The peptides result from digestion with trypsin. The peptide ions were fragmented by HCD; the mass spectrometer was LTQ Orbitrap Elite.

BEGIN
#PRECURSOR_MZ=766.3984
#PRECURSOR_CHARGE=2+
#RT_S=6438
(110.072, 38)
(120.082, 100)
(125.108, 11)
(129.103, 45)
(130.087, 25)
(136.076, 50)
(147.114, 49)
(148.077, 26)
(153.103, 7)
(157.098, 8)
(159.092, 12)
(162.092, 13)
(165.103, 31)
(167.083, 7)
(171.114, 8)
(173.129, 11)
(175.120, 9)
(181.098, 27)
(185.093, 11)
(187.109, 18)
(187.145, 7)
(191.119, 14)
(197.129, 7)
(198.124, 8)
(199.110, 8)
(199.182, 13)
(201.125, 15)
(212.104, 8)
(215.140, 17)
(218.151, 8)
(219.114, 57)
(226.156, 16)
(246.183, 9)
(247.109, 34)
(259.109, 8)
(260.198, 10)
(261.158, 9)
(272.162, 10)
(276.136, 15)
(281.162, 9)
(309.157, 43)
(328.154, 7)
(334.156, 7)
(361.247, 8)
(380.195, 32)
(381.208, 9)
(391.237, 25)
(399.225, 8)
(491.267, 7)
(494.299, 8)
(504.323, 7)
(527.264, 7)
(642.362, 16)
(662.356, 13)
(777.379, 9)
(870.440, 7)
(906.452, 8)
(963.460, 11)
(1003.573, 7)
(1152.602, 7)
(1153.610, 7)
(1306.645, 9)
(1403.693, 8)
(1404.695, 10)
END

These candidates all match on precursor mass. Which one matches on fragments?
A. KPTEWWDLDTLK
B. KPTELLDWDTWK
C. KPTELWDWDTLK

Selected: C, KPTELWDWDTLK. b and y ions that find a matching peak: 6 for A, 6 for B and 10 for C.

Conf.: 0.99
Fragment matches: 129.103 is y1-H2O | 130.087 is y1-NH3 | 147.114 is y1 | 159.092 is imm W | 226.156 is b2 | 260.198 is y2 | 361.247 is y3 | 662.356 is y5 | 777.379 is y6 | 870.440 is b7 | 963.460 is y7 | 1306.645 is y10 | 1403.693 is y11 | 1404.695 is y11 M+1